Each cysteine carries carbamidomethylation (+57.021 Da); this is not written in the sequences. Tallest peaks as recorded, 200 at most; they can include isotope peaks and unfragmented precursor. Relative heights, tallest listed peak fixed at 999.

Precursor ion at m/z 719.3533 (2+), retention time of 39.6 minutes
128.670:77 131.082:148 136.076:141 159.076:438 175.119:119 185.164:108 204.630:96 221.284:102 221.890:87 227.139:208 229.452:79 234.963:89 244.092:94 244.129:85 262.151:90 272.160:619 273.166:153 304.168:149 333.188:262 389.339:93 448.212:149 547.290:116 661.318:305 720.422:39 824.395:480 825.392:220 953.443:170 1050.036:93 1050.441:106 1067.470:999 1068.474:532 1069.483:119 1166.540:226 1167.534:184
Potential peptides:
  SALVNEYNVDASR | secure
PTMs: none | Precursor error: +1.7 ppm | Cleavages seen: 11 of 12 | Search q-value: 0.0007 | Precursor neutral mass: 1436.692 Da
Annotated peaks: 175.119 y1+; 262.151 y2+; 333.188 y3+; 448.212 y4+; 547.290 y5+; 661.318 y6+; 824.395 y7+; 953.443 y8+; 1067.470 y9+; 1166.540 y10+; 159.076 b2+; 272.160 b3+; 1050.441 y9-NH3+; 131.082 a2+; 244.092 int NE; 136.076 imm. Y; 273.166 b3+ M+1; 825.392 y7+ M+1; 1068.474 y9+ M+1; 1069.483 y9+ M+2; 1167.534 y10+ M+1

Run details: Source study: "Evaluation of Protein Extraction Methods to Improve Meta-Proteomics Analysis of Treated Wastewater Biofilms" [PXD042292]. Lysis at 99 °C in method-specific buffer, TCA precipitation, acetone washes, urea resuspension, FASP trypsin digestion, C18 desalting; nanoLC on PepMap C18 (98 min gradient), Q Exactive HF, DDA top-20 HCD. The peptides result from digestion with trypsin. Note that the instrument was Q Exactive HF.